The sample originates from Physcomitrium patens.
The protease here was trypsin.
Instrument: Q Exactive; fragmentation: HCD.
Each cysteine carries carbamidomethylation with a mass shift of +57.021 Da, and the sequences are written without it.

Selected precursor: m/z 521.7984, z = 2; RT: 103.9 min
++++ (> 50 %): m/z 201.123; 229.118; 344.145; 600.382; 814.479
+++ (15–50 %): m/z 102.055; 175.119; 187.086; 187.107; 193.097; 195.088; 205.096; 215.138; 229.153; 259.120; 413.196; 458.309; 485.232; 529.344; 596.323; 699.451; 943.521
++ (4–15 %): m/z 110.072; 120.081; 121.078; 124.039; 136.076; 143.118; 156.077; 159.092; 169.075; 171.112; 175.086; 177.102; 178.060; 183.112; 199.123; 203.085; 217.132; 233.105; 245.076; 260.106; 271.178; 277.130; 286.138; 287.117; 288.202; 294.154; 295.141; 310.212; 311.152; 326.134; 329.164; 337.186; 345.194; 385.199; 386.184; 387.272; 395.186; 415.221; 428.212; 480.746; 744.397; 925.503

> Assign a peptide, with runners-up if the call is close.
VEDVAAAVIR
Assignment confidence: 99%

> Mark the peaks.
- 102.055: imm. E
- 143.118: internal VA-CO
- 171.112: internal VA
- 175.119: y1
- 201.123: a2
- 229.118: b2
- 245.076: internal ED
- 271.178: y2-NH3
- 286.138: internal DVA
- 288.202: y2
- 326.134: b3-H2O
- 344.145: b3
- 387.272: y3
- 458.309: y4
- 529.344: y5
- 600.382: y6
- 699.451: y7
- 814.479: y8
- 925.503: y9-H2O
- 943.521: y9